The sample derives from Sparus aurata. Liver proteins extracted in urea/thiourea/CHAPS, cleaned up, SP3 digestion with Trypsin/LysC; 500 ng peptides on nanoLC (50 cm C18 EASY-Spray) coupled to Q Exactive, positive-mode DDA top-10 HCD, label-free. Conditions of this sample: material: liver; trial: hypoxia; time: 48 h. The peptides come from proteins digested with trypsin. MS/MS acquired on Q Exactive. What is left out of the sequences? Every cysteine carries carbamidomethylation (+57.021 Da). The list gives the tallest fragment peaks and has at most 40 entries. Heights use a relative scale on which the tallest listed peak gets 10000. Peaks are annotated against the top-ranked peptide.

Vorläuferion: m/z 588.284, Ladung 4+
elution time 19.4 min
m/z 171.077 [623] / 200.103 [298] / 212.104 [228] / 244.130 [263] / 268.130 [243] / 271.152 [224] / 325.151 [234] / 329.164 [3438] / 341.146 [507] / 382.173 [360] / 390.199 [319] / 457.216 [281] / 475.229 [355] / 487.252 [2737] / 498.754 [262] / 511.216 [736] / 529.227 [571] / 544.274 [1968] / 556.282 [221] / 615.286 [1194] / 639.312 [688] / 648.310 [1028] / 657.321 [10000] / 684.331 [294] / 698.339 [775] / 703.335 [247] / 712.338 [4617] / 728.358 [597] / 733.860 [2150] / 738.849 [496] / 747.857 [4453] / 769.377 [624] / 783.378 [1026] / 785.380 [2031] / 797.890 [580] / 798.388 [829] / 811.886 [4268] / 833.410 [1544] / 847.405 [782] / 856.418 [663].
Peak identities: y4 (390.199) | y5 (487.252) | y5++ (244.130) | y6 (544.274) | y7 (657.321) | y7++ (329.164) | y8 (728.358) | y9 (785.380) | y10 (856.418) | b3 (271.152) | b5 (457.216) | b7 (615.286) | b8 (712.338) | b9 (783.378) | b11++ (498.754) | b14++ (648.310) | b16+++ (475.229) | b17++ (747.857) | b19++ (811.886) | b20++ (847.405) | y7-H2O (639.312) | b16-H2O++ (703.335) | b17-H2O++ (738.849) | internal P(ox)G (171.077) | internal AGA (200.103) | internal GPG (212.104) | internal P(ox)GP (268.130) | internal P(ox)GPG (325.151) | internal PGGE (341.146) | internal P(ox)GPGG (382.173) | internal P(ox)GPGGE (511.216)
Peptide call: GGRGETGPAGRP(ox)GEAGAAGAP(ox)GPGGEK
How sure: 0.70
Also possible: none of these (0.30)